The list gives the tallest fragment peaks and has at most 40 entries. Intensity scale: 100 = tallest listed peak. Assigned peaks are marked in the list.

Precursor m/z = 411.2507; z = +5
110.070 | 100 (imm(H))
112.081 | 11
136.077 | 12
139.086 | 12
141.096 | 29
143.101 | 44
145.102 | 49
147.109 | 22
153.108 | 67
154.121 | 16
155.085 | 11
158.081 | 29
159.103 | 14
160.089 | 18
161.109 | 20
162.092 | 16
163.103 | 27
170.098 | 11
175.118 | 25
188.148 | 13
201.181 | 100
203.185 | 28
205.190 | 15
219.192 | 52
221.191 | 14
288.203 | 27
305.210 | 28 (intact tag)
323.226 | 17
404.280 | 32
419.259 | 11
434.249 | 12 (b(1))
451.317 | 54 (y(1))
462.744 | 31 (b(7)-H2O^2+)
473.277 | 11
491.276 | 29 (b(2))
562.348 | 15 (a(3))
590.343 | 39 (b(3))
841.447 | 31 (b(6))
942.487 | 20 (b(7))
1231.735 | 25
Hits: {"[+304.2054]-EGVHGGTLNK[+304.2054]K[+304.2054]": "high"}
Molecular formula: C69[13C]21H154N25[15N]3O25; Calculated monoisotopic mass: 2051.2256 Da; Protein match: Isoform IIb of Profilin-2 (PFN2, P35080-2); Precursor neutral mass: 2051.217 Da

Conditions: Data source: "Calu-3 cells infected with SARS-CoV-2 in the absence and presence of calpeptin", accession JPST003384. The sample material stems from Homo sapiens. The sample: strain: Calu-3; material: cells. Enzyme used for proteolysis: trypsin. Instrument used: TripleTOF 5600.